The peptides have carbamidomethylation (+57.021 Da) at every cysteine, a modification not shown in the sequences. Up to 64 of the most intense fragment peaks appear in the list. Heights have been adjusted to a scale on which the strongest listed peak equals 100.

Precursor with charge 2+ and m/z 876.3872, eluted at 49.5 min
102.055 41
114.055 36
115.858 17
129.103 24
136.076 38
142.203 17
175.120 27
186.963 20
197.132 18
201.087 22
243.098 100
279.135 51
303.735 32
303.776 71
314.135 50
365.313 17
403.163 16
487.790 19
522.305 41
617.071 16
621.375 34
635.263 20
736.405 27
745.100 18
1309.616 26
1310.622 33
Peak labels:
102.06	immonium E
114.06	b1
175.12	y1
201.09	int(EA)
243.10	b2
314.14	b3
522.31	y4
621.38	y5
736.41	y6
1309.62	y12
1310.62	y12 isotope
Best match: (ac)-AEAEGGSEQDDVSFLR (confident)
Molecular formula: C72H110N20O31
Precursor mass error: -2.7 ppm
Matched intensity: 53%
Bonds covered: 8 of 15

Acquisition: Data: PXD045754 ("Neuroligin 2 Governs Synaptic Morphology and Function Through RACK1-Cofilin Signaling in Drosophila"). Sample origin: Drosophila melanogaster. Sample details: extract: affinity pull-down. The digest was prepared with trypsin. Instrument used: Q Exactive. Fragmentation used: HCD.